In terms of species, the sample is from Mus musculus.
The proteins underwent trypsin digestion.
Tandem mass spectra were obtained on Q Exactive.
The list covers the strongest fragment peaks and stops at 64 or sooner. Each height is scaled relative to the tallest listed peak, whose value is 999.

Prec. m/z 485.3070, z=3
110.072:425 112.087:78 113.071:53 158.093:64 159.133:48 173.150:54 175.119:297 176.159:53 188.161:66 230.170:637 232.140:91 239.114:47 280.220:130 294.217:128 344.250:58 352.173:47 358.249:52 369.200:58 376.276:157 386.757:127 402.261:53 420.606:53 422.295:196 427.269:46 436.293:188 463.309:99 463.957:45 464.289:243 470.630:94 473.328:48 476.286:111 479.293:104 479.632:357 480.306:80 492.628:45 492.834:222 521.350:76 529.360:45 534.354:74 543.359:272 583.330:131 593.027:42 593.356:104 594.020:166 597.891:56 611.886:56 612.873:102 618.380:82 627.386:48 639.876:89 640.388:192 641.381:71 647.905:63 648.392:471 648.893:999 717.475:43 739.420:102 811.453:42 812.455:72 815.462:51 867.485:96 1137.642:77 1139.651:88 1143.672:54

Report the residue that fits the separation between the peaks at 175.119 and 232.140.
The spacing comes out at 57.021. That corresponds to glycine (G), residue mass 57.021.

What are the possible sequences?
[TMT6plex]-K[TMT6plex]QGVLTHGR
Posterior probability: 99%
Close rivals: none close

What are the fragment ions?
175.119 -> y1 | 232.140 -> y2 | 369.200 -> y3 | 583.330 -> y5 | 739.420 -> y7 | 867.485 -> y8 | 294.217 -> b1²⁺ | 358.249 -> b2²⁺ | 386.757 -> b3²⁺ | 436.293 -> b4²⁺ | 492.834 -> b5²⁺ | 543.359 -> b6²⁺ | 611.886 -> b7²⁺ | 158.093 -> y1-NH3 | 352.173 -> y3-NH3 | 534.354 -> b6-H2O²⁺ | 479.632 -> parent-NH3³⁺ | 110.072 -> immonium H | 112.087 -> immonium R-NH3 | 230.170 -> cleaved tag

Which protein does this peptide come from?
Small ribosomal subunit protein eS6 (Rps6, P62754), residues 64 to 72.

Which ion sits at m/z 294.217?
m/z 294.217 is identified as b1²⁺, representing the first residue (K), charge 2+.